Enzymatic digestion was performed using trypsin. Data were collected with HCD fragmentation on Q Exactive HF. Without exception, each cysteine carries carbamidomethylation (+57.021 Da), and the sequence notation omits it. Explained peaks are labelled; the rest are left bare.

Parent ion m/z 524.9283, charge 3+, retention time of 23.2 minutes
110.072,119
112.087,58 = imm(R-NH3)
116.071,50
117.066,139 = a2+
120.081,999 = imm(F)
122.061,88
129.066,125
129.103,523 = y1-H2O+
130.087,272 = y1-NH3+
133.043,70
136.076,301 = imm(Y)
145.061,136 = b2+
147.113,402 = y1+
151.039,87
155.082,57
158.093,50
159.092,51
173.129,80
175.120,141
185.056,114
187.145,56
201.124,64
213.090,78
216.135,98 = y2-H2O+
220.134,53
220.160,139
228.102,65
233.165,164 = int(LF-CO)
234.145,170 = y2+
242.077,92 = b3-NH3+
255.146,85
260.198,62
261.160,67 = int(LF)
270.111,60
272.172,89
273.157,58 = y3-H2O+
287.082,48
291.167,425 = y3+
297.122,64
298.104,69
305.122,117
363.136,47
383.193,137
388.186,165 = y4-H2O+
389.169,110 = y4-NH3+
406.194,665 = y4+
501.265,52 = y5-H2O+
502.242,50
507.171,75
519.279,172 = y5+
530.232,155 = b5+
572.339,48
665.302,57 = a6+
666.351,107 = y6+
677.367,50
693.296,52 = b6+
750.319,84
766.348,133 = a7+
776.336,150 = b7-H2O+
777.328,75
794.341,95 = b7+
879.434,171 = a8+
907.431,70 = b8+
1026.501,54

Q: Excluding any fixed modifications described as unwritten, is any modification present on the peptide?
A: Yes - deamidation on N11.

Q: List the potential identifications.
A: SGNDRYTLFIN[Deamidated]GSK
Confidence: 99%

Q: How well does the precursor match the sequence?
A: Calculated m/z 524.9266 implies an error of +3.2 ppm.